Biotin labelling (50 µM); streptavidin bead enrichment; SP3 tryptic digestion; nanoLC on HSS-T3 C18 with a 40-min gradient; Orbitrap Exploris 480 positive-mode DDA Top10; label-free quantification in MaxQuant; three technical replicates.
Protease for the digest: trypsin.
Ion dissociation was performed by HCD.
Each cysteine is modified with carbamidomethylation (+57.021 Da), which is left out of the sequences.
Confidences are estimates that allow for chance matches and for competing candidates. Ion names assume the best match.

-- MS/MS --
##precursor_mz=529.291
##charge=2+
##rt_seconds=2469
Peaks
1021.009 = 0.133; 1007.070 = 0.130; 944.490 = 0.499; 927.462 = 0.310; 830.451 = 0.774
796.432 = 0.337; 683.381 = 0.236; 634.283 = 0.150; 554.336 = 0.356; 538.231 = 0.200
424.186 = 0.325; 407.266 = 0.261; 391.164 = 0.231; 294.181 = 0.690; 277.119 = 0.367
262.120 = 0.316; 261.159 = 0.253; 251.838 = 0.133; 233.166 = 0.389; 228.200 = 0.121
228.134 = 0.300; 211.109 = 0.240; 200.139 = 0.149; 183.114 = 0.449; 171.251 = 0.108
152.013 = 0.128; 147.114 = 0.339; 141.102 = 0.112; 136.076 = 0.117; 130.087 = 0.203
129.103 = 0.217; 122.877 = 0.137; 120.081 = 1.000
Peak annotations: y1 at 147.114, y2 at 294.181, y3 at 407.266, y4 at 554.336, y5 at 683.381, y6 at 830.451, y7 at 944.490, b2 at 228.134, y1-H2O at 129.103, y1-NH3 at 130.087, y7-NH3 at 927.462, b2-NH3 at 211.109, b5-NH3 at 634.283, a2 at 200.139, FL-CO internal at 233.166, FL internal at 261.159, NF internal at 262.120, FE internal at 277.119, NFE internal at 391.164, FEF internal at 424.186, NFEF internal at 538.231, F immonium at 120.081
Possible identities:
#1 INFEFLFK - confident
Modified residues: none
Calculated mass: 1056.5644 Da
Neutral mass: 1056.567 Da
Residues whose order the peaks leave open: none